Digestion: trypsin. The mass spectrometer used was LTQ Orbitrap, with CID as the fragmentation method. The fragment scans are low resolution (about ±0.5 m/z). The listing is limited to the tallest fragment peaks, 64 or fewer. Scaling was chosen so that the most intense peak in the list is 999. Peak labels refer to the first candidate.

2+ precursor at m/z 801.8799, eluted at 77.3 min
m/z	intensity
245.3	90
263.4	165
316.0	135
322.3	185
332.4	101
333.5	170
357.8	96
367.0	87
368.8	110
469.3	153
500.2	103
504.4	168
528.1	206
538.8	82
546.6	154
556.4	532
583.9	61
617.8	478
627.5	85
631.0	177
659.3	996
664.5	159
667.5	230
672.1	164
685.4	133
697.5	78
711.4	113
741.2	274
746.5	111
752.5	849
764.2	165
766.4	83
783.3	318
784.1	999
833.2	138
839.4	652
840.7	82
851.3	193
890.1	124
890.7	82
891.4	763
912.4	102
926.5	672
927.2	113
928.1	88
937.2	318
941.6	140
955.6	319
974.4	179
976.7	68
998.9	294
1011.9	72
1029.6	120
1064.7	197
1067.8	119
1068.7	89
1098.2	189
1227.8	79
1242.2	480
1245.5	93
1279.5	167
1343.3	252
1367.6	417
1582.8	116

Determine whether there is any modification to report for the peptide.
The answer is no.

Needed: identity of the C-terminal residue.
R, that is, arginine.

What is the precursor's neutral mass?
1601.745 Da, obtained as 2 × (m/z − 1.00728).

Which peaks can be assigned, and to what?
322.3	y2
469.3	y3
556.4	y4
752.5	y6
839.4	y7
926.5	y8
672.1	y12++
851.3	b8
659.3	b6-H2O
1029.6	b10-H2O

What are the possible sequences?
EMTSDISSPVSFFR [firm, 99%]

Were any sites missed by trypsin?
Zero.

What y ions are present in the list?
y2, y3, y4, y6, y7, y8 and y12.

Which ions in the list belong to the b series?
b8.